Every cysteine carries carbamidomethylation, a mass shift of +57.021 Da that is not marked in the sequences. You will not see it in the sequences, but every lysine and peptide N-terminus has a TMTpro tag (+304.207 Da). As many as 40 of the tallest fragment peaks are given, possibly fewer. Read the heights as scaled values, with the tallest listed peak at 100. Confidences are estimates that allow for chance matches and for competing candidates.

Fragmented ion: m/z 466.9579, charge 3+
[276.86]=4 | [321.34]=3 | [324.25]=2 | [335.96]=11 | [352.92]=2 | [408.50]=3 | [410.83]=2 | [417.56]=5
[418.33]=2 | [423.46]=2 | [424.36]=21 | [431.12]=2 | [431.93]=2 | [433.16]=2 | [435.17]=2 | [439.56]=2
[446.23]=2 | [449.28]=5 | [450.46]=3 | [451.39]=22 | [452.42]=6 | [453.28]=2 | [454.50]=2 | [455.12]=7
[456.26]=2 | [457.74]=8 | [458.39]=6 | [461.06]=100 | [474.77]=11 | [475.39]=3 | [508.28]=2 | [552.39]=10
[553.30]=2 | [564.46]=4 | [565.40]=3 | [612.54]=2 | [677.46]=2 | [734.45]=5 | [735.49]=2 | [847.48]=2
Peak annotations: 461.06 p-H2O³⁺, 451.39 y1, 474.77 b6²⁺, 452.42 y1 13C, 446.23 b5²⁺
What it could be:
1. LM(+15.99)VNLGK 65%
2. LVCGLTK 20%
3. other 15%

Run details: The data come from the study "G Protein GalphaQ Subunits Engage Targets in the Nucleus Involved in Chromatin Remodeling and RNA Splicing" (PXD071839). In terms of species, the sample is from Homo sapiens. Sample conditions: strain: HEK293A; material: cells; extract: streptavidin pulldown of biotinylated proteins; multiplexed conditions: Galphaq(Q209L)-TurboID, Galphaq(wild type)-TurboID, TurboID-CaaX control. Digest: trypsin. MS/MS on Orbitrap Fusion, fragmentation by CID. Low-resolution MS/MS; allow 0.5 m/z on fragment masses.